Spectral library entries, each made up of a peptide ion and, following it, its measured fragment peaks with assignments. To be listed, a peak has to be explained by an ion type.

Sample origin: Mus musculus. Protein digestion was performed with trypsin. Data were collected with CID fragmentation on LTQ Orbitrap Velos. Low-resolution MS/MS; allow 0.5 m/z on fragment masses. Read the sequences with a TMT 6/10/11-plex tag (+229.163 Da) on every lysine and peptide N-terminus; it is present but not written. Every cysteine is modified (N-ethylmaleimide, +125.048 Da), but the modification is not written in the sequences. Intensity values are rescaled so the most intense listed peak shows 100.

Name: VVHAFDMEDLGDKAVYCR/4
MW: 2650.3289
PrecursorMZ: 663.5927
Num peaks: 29
283.3 40 b3^2
301.3 3 a1
318.8 29 b4^2
329.3 9 b1
392.4 12 b5^2
428.3 30 b2
429.3 7 b2 iso1
449.9 94 b6^2
515.4 9 b7^2
537.3 3 a3
547.3 18 y6^2 or b3-18
565.4 27 b3
580.0 22 b8^2
604.9 5 y7^2
636.4 10 b4
637.3 35 b9^2
639.5 10 b13^3
689.8 29 y9^2
694.0 10 b10^2
722.5 4 b11^2
736.4 4 y5
747.3 29 y10^2
780.1 10 b12^2
812.1 59 y11^2
877.6 68 y12^2
898.4 3 b6
935.1 100 y13^2
1008.7 69 y14^2
1044.2 23 y15^2
Confidence: 0.99

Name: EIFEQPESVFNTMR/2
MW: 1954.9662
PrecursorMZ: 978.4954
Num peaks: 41
331.2 6 a1
359.2 20 b1
444.4 6 a2
472.3 22 b2
591.5 5 a3
619.4 23 b3
668.3 9 y5
720.5 8 a4
748.4 49 b4
767.4 5 y6
848.4 13 a5
854.4 26 y7
855.4 5 y7 iso1
876.4 71 b5
877.4 14 b5 iso1
965.5 4 y8-18
969.7 31 precursor-18^2
1063.4 7 y9-17
1080.5 100 y9
1081.5 21 y9 iso1
1102.5 18 b7
1103.6 4 b7 iso1
1171.5 5 b8-18
1189.5 7 b8
1190.5 7 y10-18
1191.5 15 y10-17
1192.5 6 y10-17 iso1
1208.5 47 y10
1209.5 8 y10 iso1
1270.6 8 b9-18
1288.6 10 b9
1319.5 4 y11-18
1337.6 30 y11
1338.6 7 y11 iso1
1435.6 12 b10
1484.6 47 y12
1485.6 10 y12 iso1
1549.7 5 b11
1597.7 27 y13
1598.7 6 y13 iso1
1781.8 5 b13
Confidence: 0.99

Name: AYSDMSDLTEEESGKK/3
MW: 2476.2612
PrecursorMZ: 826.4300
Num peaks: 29
301.2 11 b1
376.3 14 y1
439.4 26 y4^2
464.2 10 b2
568.5 32 y6^2
598.4 6 b9-18^2
666.3 64 b4
667.3 25 b4 iso1
683.3 7 y8^2
739.9 43 y9^2
790.6 13 y3
797.5 18 y10^2 or b5
820.6 16 precursor-18^3
841.2 9 y11^2
877.6 18 y4
878.6 10 y4 iso1
906.7 100 y12^2
999.4 66 b7
1000.4 43 b7 iso1
1006.6 14 y5
1007.7 40 y14^2
1089.3 53 y15^2
1112.5 9 b8
1135.6 11 y6
1136.6 8 y6 iso1
1264.6 8 y7
1342.5 8 b10
1343.6 8 b10 iso1
1600.6 8 b12
Confidence: 0.99